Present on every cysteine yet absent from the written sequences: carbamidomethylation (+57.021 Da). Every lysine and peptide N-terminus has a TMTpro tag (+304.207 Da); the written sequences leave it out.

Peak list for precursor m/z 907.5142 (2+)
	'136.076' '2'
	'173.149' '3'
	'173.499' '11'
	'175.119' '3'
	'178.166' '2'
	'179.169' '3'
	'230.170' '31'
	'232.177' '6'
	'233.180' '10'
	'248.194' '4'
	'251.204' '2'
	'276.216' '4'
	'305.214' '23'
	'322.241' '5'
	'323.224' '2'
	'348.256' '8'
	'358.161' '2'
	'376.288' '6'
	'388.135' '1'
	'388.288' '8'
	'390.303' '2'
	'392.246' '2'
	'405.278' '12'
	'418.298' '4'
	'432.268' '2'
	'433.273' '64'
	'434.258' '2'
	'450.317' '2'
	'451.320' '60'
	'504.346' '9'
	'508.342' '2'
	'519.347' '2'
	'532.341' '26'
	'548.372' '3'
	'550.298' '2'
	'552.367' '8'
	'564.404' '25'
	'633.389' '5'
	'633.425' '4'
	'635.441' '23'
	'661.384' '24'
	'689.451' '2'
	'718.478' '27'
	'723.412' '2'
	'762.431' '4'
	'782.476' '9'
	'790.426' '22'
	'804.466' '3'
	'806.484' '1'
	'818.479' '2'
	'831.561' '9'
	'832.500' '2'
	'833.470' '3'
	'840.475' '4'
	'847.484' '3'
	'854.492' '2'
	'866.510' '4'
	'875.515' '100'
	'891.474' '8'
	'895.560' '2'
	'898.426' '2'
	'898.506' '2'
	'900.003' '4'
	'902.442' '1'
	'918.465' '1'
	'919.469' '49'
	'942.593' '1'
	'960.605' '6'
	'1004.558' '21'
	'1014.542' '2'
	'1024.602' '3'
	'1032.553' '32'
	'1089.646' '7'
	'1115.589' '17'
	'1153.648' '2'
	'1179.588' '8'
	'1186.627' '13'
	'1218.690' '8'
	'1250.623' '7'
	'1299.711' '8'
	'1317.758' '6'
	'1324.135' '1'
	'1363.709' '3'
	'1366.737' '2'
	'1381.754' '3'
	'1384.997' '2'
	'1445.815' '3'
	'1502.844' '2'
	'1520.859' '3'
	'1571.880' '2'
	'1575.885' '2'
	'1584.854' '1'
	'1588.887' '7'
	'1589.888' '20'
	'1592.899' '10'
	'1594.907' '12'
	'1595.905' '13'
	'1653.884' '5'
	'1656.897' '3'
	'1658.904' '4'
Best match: QVEEEIM(ox)ALK
Confidence in the match: 0.99
PTMs: oxidation on M7
Molecular formula: C67[13C]14H138N14[15N]4O25S
Monoisotopic mass: 1813.0152 Da
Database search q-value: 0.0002
Protein: Plectin (Plec, P30427)
Taxon: Rattus norvegicus
Interpreted peaks: 875.515: p-CH4SO++, 433.273: b_1, 451.320: y_1, 919.469: b_5, 1032.553: b_6, 718.478: y_4-CH4SO, 532.341: b_2, 564.404: y_2, 661.384: b_3, 305.214: whole tag, 635.441: y_3, 790.426: b_4, 1004.558: a_6, 1115.589: b_7-CH4SO, 1186.627: b_8-CH4SO, 405.278: a_1, 504.346: a_2, 782.476: y_4, 831.561: y_5-CH4SO, 1179.588: b_7, 891.474: a_5, 1218.690: y_8-CH4SO, 1299.711: b_9-CH4SO, 1250.623: b_8, 1089.646: y_7-CH4SO, 1317.758: y_9-CH4SO, 960.605: y_6-CH4SO, 633.389: a_3, 762.431: a_4, 1363.709: b_9, 1381.754: y_9, 1024.602: y_6, 895.560: y_5, 358.161: int(VEE), 1153.648: y_7, 898.506: p-H2O++, 1014.542: b_6-H2O, 388.135: int(EEE), 902.442: b_5-NH3

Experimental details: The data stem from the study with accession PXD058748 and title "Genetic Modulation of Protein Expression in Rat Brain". Sample origin: Rattus norvegicus. Experimental condition: material: whole brain. Digest: trypsin. MS2 spectra: HCD, acquired on Orbitrap Fusion.